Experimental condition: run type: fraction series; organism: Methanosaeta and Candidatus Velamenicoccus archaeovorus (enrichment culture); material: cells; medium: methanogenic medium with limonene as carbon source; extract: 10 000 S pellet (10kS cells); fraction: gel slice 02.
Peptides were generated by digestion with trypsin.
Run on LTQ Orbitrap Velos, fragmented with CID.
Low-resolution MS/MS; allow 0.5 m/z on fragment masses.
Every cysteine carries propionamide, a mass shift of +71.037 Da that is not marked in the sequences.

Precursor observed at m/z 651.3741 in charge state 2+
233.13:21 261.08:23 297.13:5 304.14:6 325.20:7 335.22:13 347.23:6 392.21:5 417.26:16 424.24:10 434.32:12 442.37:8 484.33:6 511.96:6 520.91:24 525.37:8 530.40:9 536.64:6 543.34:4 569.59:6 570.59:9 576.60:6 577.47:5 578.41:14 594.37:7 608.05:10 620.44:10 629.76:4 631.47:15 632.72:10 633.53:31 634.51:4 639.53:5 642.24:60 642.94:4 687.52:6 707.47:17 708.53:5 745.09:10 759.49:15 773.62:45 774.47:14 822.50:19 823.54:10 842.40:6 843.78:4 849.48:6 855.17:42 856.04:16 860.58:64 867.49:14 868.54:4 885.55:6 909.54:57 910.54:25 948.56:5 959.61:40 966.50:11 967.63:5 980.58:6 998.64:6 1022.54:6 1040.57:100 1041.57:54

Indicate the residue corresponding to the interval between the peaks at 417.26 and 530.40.
The residue matching the gap of 113.14 is leucine or isoleucine (L/I), residue mass 113.08.

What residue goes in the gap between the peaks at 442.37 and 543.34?
Here the gap is 100.97, a match for threonine (T) with its residue mass of 101.05.

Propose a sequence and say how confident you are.
1. AGTIVTQTLIER (0.99)

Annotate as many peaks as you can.
| m/z | ion |
|---|---|
| 304.14 | y(2) |
| 417.26 | y(3) |
| 530.40 | y(4) |
| 631.47 | y(5) |
| 759.49 | y(6) |
| 860.58 | y(7) |
| 959.61 | y(8) |
| 442.37 | b(5) |
| 543.34 | b(6) |
| 885.55 | b(9) |
| 998.64 | b(10) |
| 578.41 | y(10)-H2O^2 |
| 325.20 | b(4)-H2O |
| 424.24 | b(5)-H2O |
| 525.37 | b(6)-H2O |
| 867.49 | b(9)-H2O |
| 980.58 | b(10)-H2O |
| 642.24 | p-H2O^2 |